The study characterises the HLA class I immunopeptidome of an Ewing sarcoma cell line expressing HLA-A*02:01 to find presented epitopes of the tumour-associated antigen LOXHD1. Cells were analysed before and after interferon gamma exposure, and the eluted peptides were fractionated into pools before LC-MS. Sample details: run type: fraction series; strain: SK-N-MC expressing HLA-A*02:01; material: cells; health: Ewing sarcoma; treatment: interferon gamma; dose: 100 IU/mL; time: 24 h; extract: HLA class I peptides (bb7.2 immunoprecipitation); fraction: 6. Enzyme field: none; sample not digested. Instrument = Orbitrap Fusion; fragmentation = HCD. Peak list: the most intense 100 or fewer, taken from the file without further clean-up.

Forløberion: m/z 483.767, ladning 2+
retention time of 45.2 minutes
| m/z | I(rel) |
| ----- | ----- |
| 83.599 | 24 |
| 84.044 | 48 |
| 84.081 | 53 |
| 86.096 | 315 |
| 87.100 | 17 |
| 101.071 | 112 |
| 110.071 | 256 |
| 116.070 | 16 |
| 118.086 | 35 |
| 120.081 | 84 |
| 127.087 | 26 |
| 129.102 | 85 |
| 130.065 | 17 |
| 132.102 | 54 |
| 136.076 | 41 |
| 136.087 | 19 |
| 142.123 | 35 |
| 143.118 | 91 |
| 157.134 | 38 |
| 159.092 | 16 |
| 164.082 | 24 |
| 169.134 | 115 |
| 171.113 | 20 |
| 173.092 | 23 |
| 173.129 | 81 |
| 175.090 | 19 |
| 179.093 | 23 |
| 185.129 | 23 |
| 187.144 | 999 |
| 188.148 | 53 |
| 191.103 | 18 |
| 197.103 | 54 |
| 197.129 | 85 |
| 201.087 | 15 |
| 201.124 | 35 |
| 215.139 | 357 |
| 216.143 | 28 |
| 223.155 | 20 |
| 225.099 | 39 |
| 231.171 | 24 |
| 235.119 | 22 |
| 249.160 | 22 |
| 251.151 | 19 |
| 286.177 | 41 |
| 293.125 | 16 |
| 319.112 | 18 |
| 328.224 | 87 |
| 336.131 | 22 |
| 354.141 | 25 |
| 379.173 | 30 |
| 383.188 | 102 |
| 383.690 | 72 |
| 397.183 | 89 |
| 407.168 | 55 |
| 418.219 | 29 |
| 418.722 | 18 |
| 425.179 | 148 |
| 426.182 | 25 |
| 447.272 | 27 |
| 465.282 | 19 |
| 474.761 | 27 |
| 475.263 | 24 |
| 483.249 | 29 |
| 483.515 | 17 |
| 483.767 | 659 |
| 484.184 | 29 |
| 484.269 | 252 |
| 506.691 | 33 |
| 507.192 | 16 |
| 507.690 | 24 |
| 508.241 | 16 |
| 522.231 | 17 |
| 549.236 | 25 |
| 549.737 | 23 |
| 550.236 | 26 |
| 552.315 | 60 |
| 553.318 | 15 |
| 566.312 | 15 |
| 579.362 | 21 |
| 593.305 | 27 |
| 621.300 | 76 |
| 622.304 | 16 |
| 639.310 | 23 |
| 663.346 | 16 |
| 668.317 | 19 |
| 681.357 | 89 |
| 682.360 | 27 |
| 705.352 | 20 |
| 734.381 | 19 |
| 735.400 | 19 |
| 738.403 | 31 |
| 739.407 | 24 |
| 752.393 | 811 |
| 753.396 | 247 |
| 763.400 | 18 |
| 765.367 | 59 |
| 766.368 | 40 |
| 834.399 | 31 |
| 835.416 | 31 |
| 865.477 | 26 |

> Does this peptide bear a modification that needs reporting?
None to report.

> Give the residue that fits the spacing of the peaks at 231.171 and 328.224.
The spacing of 97.053 matches proline (P), whose residue mass is 97.053.

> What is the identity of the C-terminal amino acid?
L/I = leucine or isoleucine.

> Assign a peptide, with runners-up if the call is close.
TLAESHPVL - high

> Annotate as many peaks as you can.
84.044 = immonium E-H2O | 86.096 = immonium L/I | 87.100 = immonium L/I 13C | 110.071 = immonium H | 132.102 = y1 | 157.134 = internal LA-CO | 173.092 = internal AE-CO | 185.129 = internal LA | 187.144 = a2 | 188.148 = a2 13C | 197.103 = internal SH-CO | 197.129 = b2-H2O | 201.087 = internal AE | 215.139 = b2 | 216.143 = b2 13C | 225.099 = internal SH | 231.171 = y2 | 235.119 = internal HP | 286.177 = b3 | 328.224 = y3 | 336.131 = internal ESH-H2O | 354.141 = internal ESH | 418.219 = b8(2+) | 418.722 = b8(2+) 13C | 425.179 = internal AESH | 426.182 = internal AESH 13C | 447.272 = y4-H2O | 465.282 = y4 | 474.761 = prec-H2O(2+) | 475.263 = prec-H2O(2+) 13C | 483.767 = prec(2+) | 484.269 = prec(2+) 13C | 552.315 = y5 | 553.318 = y5 13C | 621.300 = b6-H2O | 622.304 = b6-H2O 13C | 639.310 = b6 | 663.346 = y6-H2O | 681.357 = y6 | 682.360 = y6 13C | 734.381 = y7-H2O | 752.393 = y7 | 753.396 = y7 13C | 865.477 = y8

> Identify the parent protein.
Protein Abitram (ABITRAM, Q9NX38), residues 49 to 57.

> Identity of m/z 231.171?
The annotation at m/z 231.171 is y2, which stands for the last 2 residues (VL), charge 1+.